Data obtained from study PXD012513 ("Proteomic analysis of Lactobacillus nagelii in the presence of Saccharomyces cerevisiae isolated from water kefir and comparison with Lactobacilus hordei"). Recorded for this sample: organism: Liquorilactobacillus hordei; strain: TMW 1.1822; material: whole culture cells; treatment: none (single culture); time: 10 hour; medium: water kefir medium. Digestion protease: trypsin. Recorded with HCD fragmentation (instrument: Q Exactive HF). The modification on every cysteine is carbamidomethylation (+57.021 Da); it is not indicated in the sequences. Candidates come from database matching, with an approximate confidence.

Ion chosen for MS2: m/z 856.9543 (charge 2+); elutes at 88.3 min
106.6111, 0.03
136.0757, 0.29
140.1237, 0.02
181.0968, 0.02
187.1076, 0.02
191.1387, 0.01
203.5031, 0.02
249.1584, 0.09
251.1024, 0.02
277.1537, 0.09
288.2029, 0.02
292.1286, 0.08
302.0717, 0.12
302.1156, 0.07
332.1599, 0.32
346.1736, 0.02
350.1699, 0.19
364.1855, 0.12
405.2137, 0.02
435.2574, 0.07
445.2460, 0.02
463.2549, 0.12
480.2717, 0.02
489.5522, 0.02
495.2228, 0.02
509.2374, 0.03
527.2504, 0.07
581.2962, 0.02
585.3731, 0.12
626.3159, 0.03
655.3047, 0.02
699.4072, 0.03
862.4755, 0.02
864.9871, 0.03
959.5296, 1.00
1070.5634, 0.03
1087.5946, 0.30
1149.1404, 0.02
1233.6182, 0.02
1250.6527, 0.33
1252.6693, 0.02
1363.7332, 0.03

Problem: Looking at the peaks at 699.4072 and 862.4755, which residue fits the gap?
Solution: The observed gap, 163.0683, agrees with the residue mass of tyrosine (Y), 163.0633.

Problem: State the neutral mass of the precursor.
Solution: The calculation (m/z − 1.00728) × 2 returns 1711.894 Da.

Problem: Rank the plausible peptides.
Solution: VSYLYQPYNPSILR, probability 99%

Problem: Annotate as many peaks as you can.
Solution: y2 (288.2029), y5 (585.3731), y6 (699.4072), y7 (862.4755), y8 (959.5296), y8 2+ (480.2717), y9 (1087.5946), y10 (1250.6527), y11 (1363.7332), b2 (187.1076), b3 (350.1699), b4 (463.2549), b5 (626.3159), y9-NH3 (1070.5634), y10-NH3 (1233.6182), b3-H2O (332.1599), b4-H2O (445.2460), a4 (435.2574), YL-CO internal (249.1584), SY internal (251.1024), YL internal (277.1537), YQ internal (292.1286), SYL-H2O internal (346.1736), SYL internal (364.1855), LYQ internal (405.2137), SYLY internal (527.2504), imm(Y) (136.0757)

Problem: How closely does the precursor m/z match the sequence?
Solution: By calculation the m/z is 856.9540, which means an error of +0.4 ppm.